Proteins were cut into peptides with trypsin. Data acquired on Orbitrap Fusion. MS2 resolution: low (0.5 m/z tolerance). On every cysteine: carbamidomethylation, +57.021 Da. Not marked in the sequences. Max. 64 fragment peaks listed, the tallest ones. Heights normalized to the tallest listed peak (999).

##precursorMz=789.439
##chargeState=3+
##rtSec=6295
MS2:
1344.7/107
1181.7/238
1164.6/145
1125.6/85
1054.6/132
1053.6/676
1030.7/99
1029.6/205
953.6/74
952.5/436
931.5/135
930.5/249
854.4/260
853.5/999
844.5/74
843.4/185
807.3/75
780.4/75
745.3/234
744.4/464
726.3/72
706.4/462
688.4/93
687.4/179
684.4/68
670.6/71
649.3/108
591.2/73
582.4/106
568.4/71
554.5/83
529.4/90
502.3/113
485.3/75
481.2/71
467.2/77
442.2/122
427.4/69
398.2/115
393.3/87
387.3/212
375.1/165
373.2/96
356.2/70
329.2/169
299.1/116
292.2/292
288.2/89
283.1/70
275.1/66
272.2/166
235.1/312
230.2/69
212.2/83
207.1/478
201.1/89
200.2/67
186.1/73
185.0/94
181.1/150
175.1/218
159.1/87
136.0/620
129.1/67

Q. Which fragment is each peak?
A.
175.1,y1 +R
272.2,y2 +P
373.2,y3 +T
529.4,y5 +GV
687.4,y7 +GT
744.4,y8 +G
843.4,y9 +V
930.5,y10 +S
1029.6,y11 +V
186.1,b2 +NA
299.1,b3 +L
207.1,b4(2+) +N
684.4,b7 +TAV
1125.6,b12
356.2,y3-NH3
726.3,y8-H2O
568.4,b6-NH3
780.4,b8-NH3
554.5,b12-H2O(2+)
688.4,y7+i
745.3,y8+i
844.5,y9+i
931.5,y10+i
1030.7,y11+i

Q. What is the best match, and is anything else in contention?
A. NALNTAVIGGVDLVVSVGGTGVTPR [confident, 99%]

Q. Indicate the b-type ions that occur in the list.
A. b2, b3, b4, b7 and b12.

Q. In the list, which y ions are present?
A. y1, y2, y3, y5, y7, y8, y9, y10 and y11.

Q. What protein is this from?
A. Molybdopterin biosynthesis protein (MSMEG_5485, A0R3I5), residues 72 to 96; it is shared, with other genes numbering 1.